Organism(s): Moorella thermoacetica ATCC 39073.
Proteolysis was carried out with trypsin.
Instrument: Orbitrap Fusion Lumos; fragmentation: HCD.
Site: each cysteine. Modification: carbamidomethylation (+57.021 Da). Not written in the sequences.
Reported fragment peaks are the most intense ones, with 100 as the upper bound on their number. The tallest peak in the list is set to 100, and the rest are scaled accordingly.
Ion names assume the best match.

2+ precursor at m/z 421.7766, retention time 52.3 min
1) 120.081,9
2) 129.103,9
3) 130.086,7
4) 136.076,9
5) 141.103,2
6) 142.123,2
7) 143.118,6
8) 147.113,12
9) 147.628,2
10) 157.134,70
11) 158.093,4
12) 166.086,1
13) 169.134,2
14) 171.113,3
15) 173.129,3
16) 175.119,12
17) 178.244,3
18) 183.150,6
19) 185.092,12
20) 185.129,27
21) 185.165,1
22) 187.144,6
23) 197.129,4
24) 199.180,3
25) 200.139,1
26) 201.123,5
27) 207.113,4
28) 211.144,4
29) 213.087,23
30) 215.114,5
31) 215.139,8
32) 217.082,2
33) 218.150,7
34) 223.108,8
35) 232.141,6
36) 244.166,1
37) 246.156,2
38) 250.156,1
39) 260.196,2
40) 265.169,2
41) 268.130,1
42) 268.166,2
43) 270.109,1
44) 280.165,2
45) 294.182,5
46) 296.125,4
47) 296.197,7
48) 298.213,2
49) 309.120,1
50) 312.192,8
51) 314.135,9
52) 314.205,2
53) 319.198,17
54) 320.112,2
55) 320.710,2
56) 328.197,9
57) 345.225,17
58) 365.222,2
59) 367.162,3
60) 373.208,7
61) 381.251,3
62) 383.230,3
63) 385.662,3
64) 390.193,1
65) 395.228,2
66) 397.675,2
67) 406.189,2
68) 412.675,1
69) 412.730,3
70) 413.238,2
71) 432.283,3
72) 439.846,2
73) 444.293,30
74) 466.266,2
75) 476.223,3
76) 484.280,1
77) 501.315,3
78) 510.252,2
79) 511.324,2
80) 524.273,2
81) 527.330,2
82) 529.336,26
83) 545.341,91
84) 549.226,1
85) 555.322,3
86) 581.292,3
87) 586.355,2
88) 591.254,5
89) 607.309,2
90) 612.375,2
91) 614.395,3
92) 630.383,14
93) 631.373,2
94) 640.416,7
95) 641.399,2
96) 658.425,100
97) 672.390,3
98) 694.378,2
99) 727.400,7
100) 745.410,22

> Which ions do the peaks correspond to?
175.12 (y1 +R), 232.14 (y2 +G), 345.23 (y3 +L), 444.29 (y4 +V), 545.34 (y5 +T), 658.43 (y6 +I), 185.13 (b2 +AI), 298.21 (b3 +I), 158.09 (y1-NH3), 215.11 (y2-NH3), 328.20 (y3-NH3), 527.33 (y5-H2O), 640.42 (y6-H2O), 641.40 (y6-NH3), 320.71 (y6-H2O++), 381.25 (b4-H2O), 157.13 (a2), 143.12 (internal-LG-CO), 171.11 (internal-LG), 173.13 (internal-TV-CO), 187.14 (internal-IT-CO), 197.13 (internal-IT-H2O), 201.12 (internal-TV), 215.14 (internal-IT)

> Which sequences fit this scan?
AIITVLGR (confidence 99%)

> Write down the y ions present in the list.
y1, y2, y3, y4, y5 and y6.